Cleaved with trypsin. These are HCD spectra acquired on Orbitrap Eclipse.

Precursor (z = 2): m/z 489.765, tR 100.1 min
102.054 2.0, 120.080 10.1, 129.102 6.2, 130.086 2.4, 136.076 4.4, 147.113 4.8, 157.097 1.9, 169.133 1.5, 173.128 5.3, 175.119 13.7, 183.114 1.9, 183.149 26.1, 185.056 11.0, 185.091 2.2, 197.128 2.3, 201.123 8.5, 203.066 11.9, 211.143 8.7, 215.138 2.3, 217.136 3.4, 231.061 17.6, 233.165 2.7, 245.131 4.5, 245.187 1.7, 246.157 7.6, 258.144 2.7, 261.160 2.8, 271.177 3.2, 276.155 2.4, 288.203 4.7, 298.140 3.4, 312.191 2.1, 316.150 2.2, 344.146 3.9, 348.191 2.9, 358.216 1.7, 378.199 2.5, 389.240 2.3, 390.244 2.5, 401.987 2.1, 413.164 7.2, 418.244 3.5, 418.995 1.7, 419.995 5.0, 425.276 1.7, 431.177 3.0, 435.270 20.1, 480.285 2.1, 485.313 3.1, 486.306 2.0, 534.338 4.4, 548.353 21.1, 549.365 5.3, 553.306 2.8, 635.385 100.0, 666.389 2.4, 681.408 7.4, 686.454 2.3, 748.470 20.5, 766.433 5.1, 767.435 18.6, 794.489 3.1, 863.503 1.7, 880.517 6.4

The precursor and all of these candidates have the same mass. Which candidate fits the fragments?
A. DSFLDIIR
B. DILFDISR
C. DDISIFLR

(C)

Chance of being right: 99%
Peaks accounted for: 635.385 is y5, 548.353 is y4, 748.470 is y6, 435.270 is y3, 231.061 is b2, 175.119 is y1, 203.066 is a2, 120.080 is F immonium, 201.123 is internal IS, 413.164 is b4-H2O, 173.128 is internal IS-CO, 288.203 is y2, 344.146 is b3, 418.244 is y3-NH3, 271.177 is y2-NH3, 431.177 is b4, 348.191 is internal SIF, 261.160 is internal IF, 233.165 is internal IF-CO, 316.150 is a3, 183.114 is internal IS-H2O, 863.503 is y7